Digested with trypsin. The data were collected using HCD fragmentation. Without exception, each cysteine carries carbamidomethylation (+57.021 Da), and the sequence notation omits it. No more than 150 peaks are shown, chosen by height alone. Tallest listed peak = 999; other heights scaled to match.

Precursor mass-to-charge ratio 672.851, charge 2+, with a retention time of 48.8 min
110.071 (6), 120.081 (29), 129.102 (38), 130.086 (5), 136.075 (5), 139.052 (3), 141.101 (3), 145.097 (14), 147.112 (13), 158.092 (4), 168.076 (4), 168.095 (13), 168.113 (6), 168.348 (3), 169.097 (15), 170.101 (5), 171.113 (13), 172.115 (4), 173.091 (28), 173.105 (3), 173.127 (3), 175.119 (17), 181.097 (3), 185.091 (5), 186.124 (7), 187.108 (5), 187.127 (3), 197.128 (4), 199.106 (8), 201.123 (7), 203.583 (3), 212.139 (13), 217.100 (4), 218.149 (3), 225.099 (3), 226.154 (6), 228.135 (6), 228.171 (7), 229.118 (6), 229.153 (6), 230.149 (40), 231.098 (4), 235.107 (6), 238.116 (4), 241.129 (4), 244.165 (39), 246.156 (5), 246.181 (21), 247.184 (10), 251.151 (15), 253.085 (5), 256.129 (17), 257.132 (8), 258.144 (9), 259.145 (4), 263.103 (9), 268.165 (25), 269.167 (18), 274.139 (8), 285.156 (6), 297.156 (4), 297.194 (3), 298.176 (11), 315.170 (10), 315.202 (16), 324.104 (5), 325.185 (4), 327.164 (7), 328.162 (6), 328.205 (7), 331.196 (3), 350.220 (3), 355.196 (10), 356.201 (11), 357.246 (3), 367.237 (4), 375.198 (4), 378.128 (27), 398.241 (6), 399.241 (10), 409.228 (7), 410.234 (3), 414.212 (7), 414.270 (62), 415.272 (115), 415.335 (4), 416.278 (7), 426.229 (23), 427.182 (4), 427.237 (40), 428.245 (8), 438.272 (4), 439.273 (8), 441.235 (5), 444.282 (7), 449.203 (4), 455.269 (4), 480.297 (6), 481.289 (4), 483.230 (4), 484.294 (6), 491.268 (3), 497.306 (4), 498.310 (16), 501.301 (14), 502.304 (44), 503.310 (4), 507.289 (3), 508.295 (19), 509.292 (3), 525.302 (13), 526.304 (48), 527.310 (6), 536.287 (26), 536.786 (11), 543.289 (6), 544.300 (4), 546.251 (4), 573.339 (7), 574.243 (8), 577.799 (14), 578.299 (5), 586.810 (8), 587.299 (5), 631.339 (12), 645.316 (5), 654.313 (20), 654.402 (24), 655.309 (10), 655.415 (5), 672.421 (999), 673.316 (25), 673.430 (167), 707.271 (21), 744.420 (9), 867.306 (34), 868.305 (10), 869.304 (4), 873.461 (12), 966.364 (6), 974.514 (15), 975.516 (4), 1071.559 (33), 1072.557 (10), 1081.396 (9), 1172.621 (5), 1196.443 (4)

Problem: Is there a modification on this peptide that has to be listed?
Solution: Nope.

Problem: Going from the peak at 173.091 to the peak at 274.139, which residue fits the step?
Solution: Measured gap 101.048 versus residue mass 101.048: a match to threonine (T).

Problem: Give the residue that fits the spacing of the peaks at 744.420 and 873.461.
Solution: The distance between the peaks is 129.041, which fits the residue mass of glutamate (E), 129.043.

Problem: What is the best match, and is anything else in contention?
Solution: TATPTELSTQPAK
Assignment confidence: 98%
Not ruled out: -

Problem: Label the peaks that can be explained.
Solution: {"147.112": "y1", "218.149": "y2", "315.202": "y3", "544.300": "y5", "631.339": "y6", "744.420": "y7", "873.461": "y8", "974.514": "y9", "1071.559": "y10", "536.287": "y10++", "1172.621": "y11", "586.810": "y11++", "173.091": "b2", "274.139": "b3", "129.102": "y1-H2O", "130.086": "y1-NH3", "201.123": "y2-NH3", "297.194": "y3-H2O", "298.176": "y3-NH3", "426.229": "y4-NH3", "526.304": "y5-H2O", "577.799": "y11-H2O++", "256.129": "b3-H2O", "145.097": "a2", "297.156": "internal-QPA", "327.164": "internal-TQP", "441.235": "internal-PTEL", "527.310": "y5-H2O iso1", "536.786": "y10++ iso1", "578.299": "y11-H2O++ iso1", "975.516": "y9 iso1", "1072.557": "y10 iso1"}

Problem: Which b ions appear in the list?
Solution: b2 and b3.

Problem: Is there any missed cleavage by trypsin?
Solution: No missed cleavages.